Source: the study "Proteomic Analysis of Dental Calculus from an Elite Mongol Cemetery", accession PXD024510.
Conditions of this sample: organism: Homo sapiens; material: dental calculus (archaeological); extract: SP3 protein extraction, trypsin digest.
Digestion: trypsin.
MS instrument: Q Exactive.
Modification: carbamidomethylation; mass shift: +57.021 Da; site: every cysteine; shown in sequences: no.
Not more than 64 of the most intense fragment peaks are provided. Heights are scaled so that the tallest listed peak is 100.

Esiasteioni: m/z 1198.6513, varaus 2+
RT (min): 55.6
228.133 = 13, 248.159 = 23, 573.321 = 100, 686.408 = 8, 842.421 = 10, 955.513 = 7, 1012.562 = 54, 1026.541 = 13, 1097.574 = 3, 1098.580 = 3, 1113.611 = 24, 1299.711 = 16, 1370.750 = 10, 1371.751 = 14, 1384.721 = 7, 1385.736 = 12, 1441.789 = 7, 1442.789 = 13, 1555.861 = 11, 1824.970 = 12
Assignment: VQLEDKELAASVTPGTALPLDTK
How sure: very likely, 90%
Mods: none
Mass error: +1.4 ppm
Share of listed intensity explained: 90%
Bonds covered: 10 of 22
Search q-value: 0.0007
Order taken from the database: V1-Q2, L3-E7, S11-V12, P14-A17, P19-D21, T22-K23
Fragment ions:
228.13	b2
248.16	y2
573.32	y5
686.41	y6
842.42	b7
955.51	b8
1012.56	y10
1026.54	b9
1097.57	b10
1098.58	b10 isotope
1113.61	y11
1299.71	y13
1370.75	y14
1371.75	y14 isotope
1384.72	b13
1385.74	b13 isotope
1441.79	y15